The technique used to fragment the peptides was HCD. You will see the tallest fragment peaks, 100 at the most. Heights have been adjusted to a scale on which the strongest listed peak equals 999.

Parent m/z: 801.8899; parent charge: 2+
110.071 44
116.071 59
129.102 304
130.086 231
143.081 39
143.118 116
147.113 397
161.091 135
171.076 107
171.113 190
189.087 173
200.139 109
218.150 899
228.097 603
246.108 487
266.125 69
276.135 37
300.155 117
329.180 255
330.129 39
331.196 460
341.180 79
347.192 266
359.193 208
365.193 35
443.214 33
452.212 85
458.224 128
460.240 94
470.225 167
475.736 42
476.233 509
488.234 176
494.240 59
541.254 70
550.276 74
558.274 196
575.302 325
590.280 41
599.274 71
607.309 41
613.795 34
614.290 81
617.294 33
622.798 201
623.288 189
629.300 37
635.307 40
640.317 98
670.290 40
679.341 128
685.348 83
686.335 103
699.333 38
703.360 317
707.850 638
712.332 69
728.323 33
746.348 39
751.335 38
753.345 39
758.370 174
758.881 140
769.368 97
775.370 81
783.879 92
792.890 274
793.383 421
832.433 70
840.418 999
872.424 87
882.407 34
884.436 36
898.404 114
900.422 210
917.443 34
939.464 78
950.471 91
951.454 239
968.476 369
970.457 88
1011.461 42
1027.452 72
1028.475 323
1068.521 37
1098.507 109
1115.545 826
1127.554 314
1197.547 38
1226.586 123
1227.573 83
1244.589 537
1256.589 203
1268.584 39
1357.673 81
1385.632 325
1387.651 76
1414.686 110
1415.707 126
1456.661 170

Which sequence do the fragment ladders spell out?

With a charge of 2+, the precursor at m/z 801.8899 amounts to 1601.765 Da as a neutral molecule.

The y-ion series, read from the C-terminus, with a start of 19.018 (water plus a proton):
y1 147.113: +128.095 = K
y2 218.150: +71.037 = A
y3 347.192: +129.042 = E
y4 476.233: +129.041 = E
y5 575.302: +99.069 = V
y6 703.360: +128.058 = Q
y7 840.418: +137.058 = H
y8 968.476: +128.058 = Q
y9 1115.545: +147.069 = F
y10 1244.589: +129.044 = E
y11 1357.673: +113.084 = L/I
y12 1414.686: +57.013 = G
MH+ minus the last y ion: 188.09 = a gap that may be S + T (this step gives no order)

The b series goes from the N-terminus, and its starting value is a proton (1.007):
b2 189.087: +188.080 = a gap that may be G + M, or S + T (this step gives no order)
b3 246.108: +57.021 = G
b4 359.193: +113.085 = L/I
b5 488.234: +129.041 = E
b6 635.307: +147.073 = F
b8 900.422: +265.115 = a gap that may be H + Q (this step gives no order)
b9 1028.475: +128.053 = Q
b10 1127.554: +99.079 = V
b11 1256.589: +129.035 = E
b12 1385.632: +129.043 = E
b13 1456.661: +71.029 = A
Subtracting water and the last b ion from MH+: 128.10 = K

Result: (188.080 Da)GLEFQHQVEEAK, incomplete where a mass is shown. L = Leu or Ile.

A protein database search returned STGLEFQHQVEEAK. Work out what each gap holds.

188.080 Da is ST, whose residues add up to 188.080.
Its calculated mass is 1601.769 Da, and the precursor gives 1601.765.

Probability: 0.99
Assignments: imm. H = 110.071, y1-H2O = 129.102, y1-NH3 = 130.086, int. GL-CO = 143.118, y1 = 147.113, a2 = 161.091, b2-H2O = 171.076, int. GL = 171.113, b2 = 189.087, y2-H2O = 200.139, y2 = 218.150, b3-H2O = 228.097, b3 = 246.108, int. QH = 266.125, int. FQ = 276.135, int. GLE = 300.155, y3-H2O = 329.180, int. EEA = 330.129, a4 = 331.196, b4-H2O = 341.180, y3 = 347.192, b4 = 359.193, int. HQV = 365.193, y4-H2O = 458.224, a5 = 460.240, b5-H2O = 470.225, y8-H2O(2+) = 475.736, y4 = 476.233, b5 = 488.234, int. FQHQ = 541.254, y9(2+) = 558.274, y5 = 575.302, a6 = 607.309, y10-H2O(2+) = 613.795, y10-NH3(2+) = 614.290, b6-H2O = 617.294, y10(2+) = 622.798, b6 = 635.307, y11(2+) = 679.341, y6-H2O = 685.348, y6-NH3 = 686.335, y12-NH3(2+) = 699.333, y6 = 703.360, y12(2+) = 707.850, y13(2+) = 758.370, prec-H2O(2+) = 792.890, prec-NH3(2+) = 793.383, y7 = 840.418, a8 = 872.424, b8-H2O = 882.407, b8 = 900.422, y8-H2O = 950.471, y8-NH3 = 951.454, y8 = 968.476, b9-NH3 = 1011.461, b9 = 1028.475, y9 = 1115.545, b10 = 1127.554, y10-H2O = 1226.586, y10-NH3 = 1227.573, y10 = 1244.589, b11 = 1256.589, y11 = 1357.673, b12 = 1385.632, y12 = 1414.686, b13 = 1456.661